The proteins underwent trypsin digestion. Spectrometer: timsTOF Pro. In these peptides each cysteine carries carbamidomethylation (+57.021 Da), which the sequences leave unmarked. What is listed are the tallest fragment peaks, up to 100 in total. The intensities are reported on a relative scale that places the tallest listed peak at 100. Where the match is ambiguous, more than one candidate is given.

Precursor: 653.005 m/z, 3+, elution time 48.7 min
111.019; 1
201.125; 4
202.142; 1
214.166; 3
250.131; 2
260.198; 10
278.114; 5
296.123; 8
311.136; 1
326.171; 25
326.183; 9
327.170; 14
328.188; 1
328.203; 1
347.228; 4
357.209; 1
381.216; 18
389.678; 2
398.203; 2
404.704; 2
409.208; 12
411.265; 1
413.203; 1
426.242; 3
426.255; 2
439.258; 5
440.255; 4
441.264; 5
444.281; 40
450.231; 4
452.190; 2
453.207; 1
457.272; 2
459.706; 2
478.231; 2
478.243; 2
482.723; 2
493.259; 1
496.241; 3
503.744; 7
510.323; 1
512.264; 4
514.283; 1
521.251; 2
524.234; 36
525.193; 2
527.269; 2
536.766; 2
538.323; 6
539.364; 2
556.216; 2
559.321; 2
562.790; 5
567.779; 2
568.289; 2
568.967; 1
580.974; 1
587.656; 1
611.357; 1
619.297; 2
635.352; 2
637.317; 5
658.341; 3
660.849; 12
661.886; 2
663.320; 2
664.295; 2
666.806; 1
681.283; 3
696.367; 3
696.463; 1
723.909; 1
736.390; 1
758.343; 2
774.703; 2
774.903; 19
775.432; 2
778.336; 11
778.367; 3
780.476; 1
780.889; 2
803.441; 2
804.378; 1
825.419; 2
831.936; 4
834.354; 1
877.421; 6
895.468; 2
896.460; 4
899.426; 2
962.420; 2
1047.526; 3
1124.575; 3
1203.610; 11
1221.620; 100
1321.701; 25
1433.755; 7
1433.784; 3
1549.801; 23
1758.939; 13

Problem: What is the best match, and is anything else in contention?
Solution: [Gln->pyro-Glu]-QSPIDIVPTQAQHDPSLK (0.99)

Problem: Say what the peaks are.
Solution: 201.125 is internal SL | 260.198 is y2 | 278.114 is b3-18 | 296.123 is b3 | 326.171 is internal PID | 328.188 is internal DIV | 347.228 is y3 | 381.216 is a4 | 398.203 is internal PTQA | 409.208 is b4 | 413.203 is internal SPID | 439.258 is internal PIDI | 444.281 is y4 | 452.190 is internal AQHD | 496.241 is a5 | 512.264 is y9^2 | 524.234 is b5 | 538.323 is internal PIDIV | 562.790 is y10^2 | 637.317 is b6 | 660.849 is y12^2 | 663.320 is internal PTQAQH | 696.367 is y6 | 736.390 is b7 | 774.903 is y14^2 | 895.468 is y8 | 1124.575 is y10 | 1203.610 is y11-18 | 1221.620 is y11 | 1433.784 is y13 | 1758.939 is y16

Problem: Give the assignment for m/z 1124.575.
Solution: At m/z 1124.575 the ion is y10, which denotes the last 10 residues (TQAQHDPSLK), charge 1+.